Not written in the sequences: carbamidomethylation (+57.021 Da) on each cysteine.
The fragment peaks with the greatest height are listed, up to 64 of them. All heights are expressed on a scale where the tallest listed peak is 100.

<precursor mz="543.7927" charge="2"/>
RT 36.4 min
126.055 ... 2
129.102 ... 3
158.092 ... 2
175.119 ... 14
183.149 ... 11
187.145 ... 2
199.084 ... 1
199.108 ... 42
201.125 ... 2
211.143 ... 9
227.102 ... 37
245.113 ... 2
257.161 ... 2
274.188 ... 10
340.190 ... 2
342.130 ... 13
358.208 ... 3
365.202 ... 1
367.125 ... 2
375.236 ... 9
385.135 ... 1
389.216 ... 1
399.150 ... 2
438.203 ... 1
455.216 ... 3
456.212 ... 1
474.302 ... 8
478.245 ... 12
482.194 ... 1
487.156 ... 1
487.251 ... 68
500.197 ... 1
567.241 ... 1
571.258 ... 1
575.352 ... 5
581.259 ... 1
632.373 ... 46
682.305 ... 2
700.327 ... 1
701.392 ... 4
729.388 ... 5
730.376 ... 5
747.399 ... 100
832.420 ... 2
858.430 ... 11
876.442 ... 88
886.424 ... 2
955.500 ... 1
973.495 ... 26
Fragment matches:
175.12  y1 +R
274.19  y2 +V
375.24  y3 +T
474.30  y4 +V
575.35  y5 +T
632.37  y6 +G
747.40  y7 +N[+0.9840]
876.44  y8 +E
973.50  y9 +P
487.25  y9(2+)
211.14  b2 +IP
340.19  b3 +E
455.22  b4 +N[+0.9840]
158.09  y1-NH3
257.16  y2-NH3
358.21  y3-NH3
729.39  y7-H2O
730.38  y7-NH3
365.20  y7-H2O(2+)
858.43  y8-H2O
478.25  y9-H2O(2+)
183.15  a2
199.11  int(PE-CO)
201.13  int(TV)
227.10  int(PE)
342.13  int(PEN[+0.9840])
399.15  int(PEN[+0.9840]G)
500.20  int(PEN[+0.9840]GT)
Top candidate: IPEN[+0.9840]GTVTVR
Est. probability: 0.99
Not ruled out: -
Calculated mass: 1085.5717 Da
Explained intensity: 94%
Backbone bonds with an ion: 9 of 9
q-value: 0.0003
Protein's organism: Cupriavidus metallidurans
Precursor neutral mass: 1085.571 Da

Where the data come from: Sample from Cupriavidus metallidurans CH34. Experimental condition: medium: Tris-buffered mineral salt medium with sodium gluconate. Proteins were digested with trypsin. Setup: Orbitrap Exploris 480, HCD.